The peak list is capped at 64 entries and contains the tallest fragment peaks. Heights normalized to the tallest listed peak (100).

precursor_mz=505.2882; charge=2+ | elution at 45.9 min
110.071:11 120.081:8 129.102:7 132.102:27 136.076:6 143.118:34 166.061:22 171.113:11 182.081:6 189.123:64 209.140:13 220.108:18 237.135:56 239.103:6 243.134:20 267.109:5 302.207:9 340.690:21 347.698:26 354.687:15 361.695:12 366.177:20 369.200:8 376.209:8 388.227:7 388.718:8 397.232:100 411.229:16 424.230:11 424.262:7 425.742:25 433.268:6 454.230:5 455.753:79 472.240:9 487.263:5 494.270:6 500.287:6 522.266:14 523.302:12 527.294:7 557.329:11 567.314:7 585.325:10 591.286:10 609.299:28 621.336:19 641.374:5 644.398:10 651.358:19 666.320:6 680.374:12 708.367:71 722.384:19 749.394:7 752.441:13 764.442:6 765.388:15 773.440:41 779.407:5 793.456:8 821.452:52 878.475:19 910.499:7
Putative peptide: VHEKDVIGI (confidence 0.99)
PTMs: none | Molecular formula: C45H76N12O14 | Monoisotopic mass: 1008.5604 Da | Share of listed intensity explained: 52% | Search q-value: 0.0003 | Protein's organism: Homo sapiens | Observed mass: 1008.562 Da | Order not fixed by the main ion series: none
Labelled peaks:
110.071 11 Imm-H
120.081 8 unknown
129.102 7 unknown
132.102 27 y1
136.076 6 unknown
143.118 34 unknown
166.061 22 unknown
171.113 11 y2-18
182.081 6 unknown
189.123 64 y2
209.140 13 a2
220.108 18 unknown
237.135 56 b2
239.103 6 unknown
243.134 20 unknown
267.109 5 int HE
302.207 9 y3
340.690 21 unknown
347.698 26 unknown
354.687 15 b6^2
361.695 12 unknown
366.177 20 b3
369.200 8 unknown
376.209 8 unknown
388.227 7 unknown
388.718 8 unknown
397.232 100 unknown
411.229 16 b7^2
424.230 11 unknown
424.262 7 unknown
425.742 25 unknown
433.268 6 unknown
454.230 5 unknown
455.753 79 y8^2
472.240 9 int EKDV
487.263 5 unknown
494.270 6 b4
500.287 6 unknown
522.266 14 unknown
523.302 12 unknown
527.294 7 unknown
557.329 11 unknown
567.314 7 unknown
585.325 10 unknown
591.286 10 b5-18
609.299 28 b5
621.336 19 unknown
641.374 5 unknown
644.398 10 y6
651.358 19 unknown
666.320 6 unknown
680.374 12 a6
708.367 71 b6
722.384 19 unknown
749.394 7 unknown
752.441 13 unknown
764.442 6 unknown
765.388 15 unknown
773.440 41 y7
779.407 5 unknown
793.456 8 a7
821.452 52 b7
878.475 19 b8
910.499 7 y8

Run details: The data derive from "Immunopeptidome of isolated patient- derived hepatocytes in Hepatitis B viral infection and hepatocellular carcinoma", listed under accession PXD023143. The biological source of the sample is Homo sapiens. Recorded for this sample: extract: HLA-I bound peptides (immunoprecipitation). No protease was added before measurement. How were the spectra acquired? On Orbitrap Fusion Lumos, using HCD.